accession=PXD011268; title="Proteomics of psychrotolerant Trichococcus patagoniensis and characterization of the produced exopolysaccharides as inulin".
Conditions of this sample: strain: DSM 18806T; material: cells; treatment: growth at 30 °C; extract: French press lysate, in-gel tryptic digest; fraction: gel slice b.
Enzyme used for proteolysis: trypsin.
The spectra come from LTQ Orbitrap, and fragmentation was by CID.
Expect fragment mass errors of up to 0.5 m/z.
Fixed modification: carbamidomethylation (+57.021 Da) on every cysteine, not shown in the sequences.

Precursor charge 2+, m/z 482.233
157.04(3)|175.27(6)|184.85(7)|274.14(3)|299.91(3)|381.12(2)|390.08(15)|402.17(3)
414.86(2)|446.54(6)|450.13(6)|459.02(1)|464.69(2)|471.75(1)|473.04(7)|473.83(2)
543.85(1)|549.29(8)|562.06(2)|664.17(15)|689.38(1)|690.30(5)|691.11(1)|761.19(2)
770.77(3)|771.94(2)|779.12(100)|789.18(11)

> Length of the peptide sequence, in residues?
Number of residues: 8.

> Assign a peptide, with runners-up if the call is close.
ALDDM[+15.9949]QVR - 0.99

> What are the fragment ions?
y2 274.14, y3 402.17, y4 549.29, y5 664.17, y6 779.12, y6²⁺ 390.08, y7²⁺ 446.54, b2 184.85, b3 299.91, b4 414.86, b5 562.06, b6 690.30, b7 789.18, y6-H2O²⁺ 381.12, precursor-H2O²⁺ 473.04, b6+i 691.11